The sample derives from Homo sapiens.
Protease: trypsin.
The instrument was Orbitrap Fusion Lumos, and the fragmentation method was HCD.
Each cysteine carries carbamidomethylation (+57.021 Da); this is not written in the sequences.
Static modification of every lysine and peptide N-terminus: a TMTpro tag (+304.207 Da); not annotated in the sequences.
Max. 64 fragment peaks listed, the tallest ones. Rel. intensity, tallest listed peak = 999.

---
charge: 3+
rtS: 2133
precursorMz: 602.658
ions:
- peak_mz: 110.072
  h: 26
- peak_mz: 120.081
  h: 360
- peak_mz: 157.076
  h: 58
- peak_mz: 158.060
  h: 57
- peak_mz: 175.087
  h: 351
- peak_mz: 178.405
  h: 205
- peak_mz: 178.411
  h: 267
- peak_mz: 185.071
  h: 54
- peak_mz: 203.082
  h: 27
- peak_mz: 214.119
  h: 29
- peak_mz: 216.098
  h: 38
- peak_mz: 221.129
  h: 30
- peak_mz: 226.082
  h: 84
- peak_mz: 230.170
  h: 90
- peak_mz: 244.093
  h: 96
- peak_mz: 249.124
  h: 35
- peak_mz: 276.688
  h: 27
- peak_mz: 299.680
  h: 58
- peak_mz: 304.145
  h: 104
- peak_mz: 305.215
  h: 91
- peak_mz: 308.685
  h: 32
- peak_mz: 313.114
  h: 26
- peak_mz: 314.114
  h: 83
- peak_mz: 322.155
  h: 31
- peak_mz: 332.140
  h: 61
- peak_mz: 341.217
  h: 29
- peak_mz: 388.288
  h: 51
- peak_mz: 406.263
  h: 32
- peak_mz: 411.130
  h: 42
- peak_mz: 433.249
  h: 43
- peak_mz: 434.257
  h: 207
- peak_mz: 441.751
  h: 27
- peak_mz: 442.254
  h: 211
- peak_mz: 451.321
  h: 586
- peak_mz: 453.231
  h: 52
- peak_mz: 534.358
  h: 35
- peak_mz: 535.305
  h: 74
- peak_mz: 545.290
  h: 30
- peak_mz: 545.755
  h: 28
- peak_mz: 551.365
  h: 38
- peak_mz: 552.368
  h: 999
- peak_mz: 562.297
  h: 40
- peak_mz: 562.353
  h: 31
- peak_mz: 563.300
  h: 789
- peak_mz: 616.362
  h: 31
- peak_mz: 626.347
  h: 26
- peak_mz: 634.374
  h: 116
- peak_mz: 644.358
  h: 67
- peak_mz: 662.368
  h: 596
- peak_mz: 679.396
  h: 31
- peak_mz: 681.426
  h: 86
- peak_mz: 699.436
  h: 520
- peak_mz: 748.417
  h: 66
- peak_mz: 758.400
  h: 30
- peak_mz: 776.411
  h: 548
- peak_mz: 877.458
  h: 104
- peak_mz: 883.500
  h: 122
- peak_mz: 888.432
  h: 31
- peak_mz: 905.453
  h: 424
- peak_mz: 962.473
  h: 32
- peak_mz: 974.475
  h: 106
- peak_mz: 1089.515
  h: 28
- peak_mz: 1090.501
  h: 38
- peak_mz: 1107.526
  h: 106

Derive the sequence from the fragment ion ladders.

The precursor ion (m/z 602.658, charge 3+) has a neutral mass of 1804.952 Da.

For the y series, read from the C-terminus and start from water plus a proton (19.018):
y1 451.321: +432.303 = K(+304.21)
y2 552.368: +101.047 = T
y3 699.436: +147.068 = F
End of the y ladder to MH+: 1106.52 = an open gap

The b series is read from the N-terminus and starts from a proton (1.007):
b1 434.257: +433.250 = E with the terminal +304.21
b2 563.300: +129.043 = E
b3 662.368: +99.068 = V
b4 776.411: +114.043 = N
b5 905.453: +129.042 = E
b(n) 1107.526: +202.073 = possibly A + M, or D + S
Going from the last b ion to the whole peptide (MH+ minus water): 680.42 = an open gap

That gives EEVNE<202.073>FTK; these steps do not settle the rest.

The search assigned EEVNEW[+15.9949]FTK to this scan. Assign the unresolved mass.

Gap 202.073 -> W[+15.9949] (202.074)
Peptide mass: 1804.949 Da (calculated).

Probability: 90%
Annotated peaks: y1 = 451.32, y2 = 552.37, y2^2+ = 276.69, y3 = 699.44, b1 = 434.26, b2 = 563.30, b3 = 662.37, b4 = 776.41, b5 = 905.45, b6 = 1107.53, y2-18 = 534.36, y3-18 = 681.43, y3-18^2+ = 341.22, y4-18 = 883.50, y4-18^2+ = 442.25, b2-18 = 545.29, b3-18 = 644.36, b4-18 = 758.40, b5-17 = 888.43, b6-18 = 1089.52, b6-17 = 1090.50, a1 = 406.26, a2 = 535.31, a3 = 634.37, a4 = 748.42, a5 = 877.46, internal VN = 214.12, internal NE-28 = 216.10, internal FT-28 = 221.13, internal NE-18 = 226.08, internal NE = 244.09, internal FT = 249.12, imm. F = 120.08, whole tag = 305.22